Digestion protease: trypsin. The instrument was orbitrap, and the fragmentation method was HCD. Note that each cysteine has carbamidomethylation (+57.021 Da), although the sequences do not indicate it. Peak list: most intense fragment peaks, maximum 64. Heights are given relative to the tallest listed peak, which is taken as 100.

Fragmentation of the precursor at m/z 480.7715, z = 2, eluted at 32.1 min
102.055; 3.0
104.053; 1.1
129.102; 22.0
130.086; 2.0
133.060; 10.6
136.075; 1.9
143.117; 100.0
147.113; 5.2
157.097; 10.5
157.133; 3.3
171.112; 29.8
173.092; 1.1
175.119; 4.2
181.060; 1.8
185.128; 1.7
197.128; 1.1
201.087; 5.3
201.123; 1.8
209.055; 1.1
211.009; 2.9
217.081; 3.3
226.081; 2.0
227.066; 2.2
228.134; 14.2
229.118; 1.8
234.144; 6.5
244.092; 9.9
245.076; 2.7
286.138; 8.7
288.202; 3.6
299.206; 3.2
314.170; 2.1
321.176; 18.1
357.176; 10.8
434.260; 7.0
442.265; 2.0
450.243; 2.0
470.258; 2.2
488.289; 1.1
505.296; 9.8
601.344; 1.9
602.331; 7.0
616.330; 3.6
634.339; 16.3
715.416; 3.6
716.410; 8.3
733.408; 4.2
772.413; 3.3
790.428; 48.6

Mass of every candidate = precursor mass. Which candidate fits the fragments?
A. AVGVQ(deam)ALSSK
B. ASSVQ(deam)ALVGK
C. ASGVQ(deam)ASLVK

The answer is A.

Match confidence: 0.99
Annotation: y1-H2O (129.102); y1-NH3 (130.086); a2 (143.117); y1 (147.113); int(VG) (157.097); int(AL-CO) (157.133); b2 (171.112); int(Q(deam)A-CO) (173.092); int(AL) (185.128); int(Q(deam)A) (201.087); int(LS) (201.123); b3 (228.134); int(VQ(deam)) (229.118); y2 (234.144); int(GVQ(deam)) (286.138); int(Q(deam)AL) (314.170); y3 (321.176); int(GVQ(deam)A) (357.176); y4 (434.260); y5 (505.296); y6-H2O (616.330); y6 (634.339); y7 (733.408); y8-H2O (772.413); y8 (790.428)